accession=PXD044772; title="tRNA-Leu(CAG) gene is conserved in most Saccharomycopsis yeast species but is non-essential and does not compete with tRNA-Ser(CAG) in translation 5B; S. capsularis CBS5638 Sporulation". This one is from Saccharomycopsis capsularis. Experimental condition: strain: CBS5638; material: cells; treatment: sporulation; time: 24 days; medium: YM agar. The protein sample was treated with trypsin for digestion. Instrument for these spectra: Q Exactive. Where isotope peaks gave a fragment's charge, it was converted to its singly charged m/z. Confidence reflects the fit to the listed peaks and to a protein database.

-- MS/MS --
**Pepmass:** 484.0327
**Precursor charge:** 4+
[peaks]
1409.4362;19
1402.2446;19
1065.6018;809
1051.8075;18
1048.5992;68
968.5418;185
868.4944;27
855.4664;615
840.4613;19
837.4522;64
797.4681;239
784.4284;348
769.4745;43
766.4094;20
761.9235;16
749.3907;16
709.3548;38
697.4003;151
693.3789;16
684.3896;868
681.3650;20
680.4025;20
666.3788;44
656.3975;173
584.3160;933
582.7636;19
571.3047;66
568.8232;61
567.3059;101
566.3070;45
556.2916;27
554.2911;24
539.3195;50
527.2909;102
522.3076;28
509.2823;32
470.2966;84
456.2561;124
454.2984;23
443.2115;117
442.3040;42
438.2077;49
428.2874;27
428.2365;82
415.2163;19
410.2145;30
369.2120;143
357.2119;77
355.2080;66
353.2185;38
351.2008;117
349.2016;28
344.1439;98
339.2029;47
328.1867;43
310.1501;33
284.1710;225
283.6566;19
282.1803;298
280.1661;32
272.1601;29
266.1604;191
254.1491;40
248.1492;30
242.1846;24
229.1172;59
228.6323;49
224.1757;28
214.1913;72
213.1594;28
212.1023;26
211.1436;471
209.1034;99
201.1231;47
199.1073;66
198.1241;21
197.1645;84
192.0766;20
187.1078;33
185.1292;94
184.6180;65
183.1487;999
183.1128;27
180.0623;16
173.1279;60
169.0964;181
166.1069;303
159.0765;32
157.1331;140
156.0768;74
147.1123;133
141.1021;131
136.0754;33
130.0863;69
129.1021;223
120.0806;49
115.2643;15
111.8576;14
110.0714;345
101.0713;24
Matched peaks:
  110.0714 H immonium
  129.1021 y1-H2O
  130.0863 y1-NH3
  141.1021 internal AP-CO
  147.1123 y1
  157.1331 internal LA-CO
  159.0765 internal AS
  169.0964 internal AP
  173.1279 internal SL-CO
  183.1128 internal SL-H2O
  183.1487 internal PL-CO
  185.1292 internal LA
  201.1231 internal SL
  209.1034 internal AH
  211.1436 internal PL
  213.1594 internal VL
  214.1913 a2
  224.1757 b2-H2O
  228.6323 y4++
  229.1172 internal ID
  242.1846 b2
  254.1491 internal LAS-H2O
  266.1604 y2-H2O
  272.1601 internal LAS
  282.1803 internal LAP
  283.6566 y6-H2O++
  284.1710 y2
  310.1501 internal TAH
  328.1867 internal IDV
  339.2029 b3-H2O
  344.1439 internal DID
  349.2016 y7++
  353.2185 internal APLA
  355.2080 y3
  357.2119 b3
  369.2120 internal PLAS
  428.2365 y9++
  442.3040 a4
  443.2115 internal DIDV
  456.2561 y4
  470.2966 b4
  509.2823 y5-H2O
  527.2909 y5
  539.3195 internal PLASLG
  566.3070 y6-H2O
  567.3059 b5-H2O
  568.8232 y12++
  584.3160 y6
  656.3975 a6
  666.3788 b6-H2O
  684.3896 b6
  697.4003 y7
  769.4745 a7
  784.4284 y8
  797.4681 b7
  837.4522 y9-H2O
  855.4664 y9
  968.5418 y10
  1065.6018 y11
Assignment: KIDIDVLAPLASLGATAHK (high)
Modifications: none; Chemical formula: C87H149N23O26; Theoretical neutral mass: 1932.1044 Da; Mass error: -1.4 ppm; Bond coverage: 16 of 18; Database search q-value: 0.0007; Precursor neutral mass: 1932.102 Da; Order taken from the database: K1-I2, D5-V6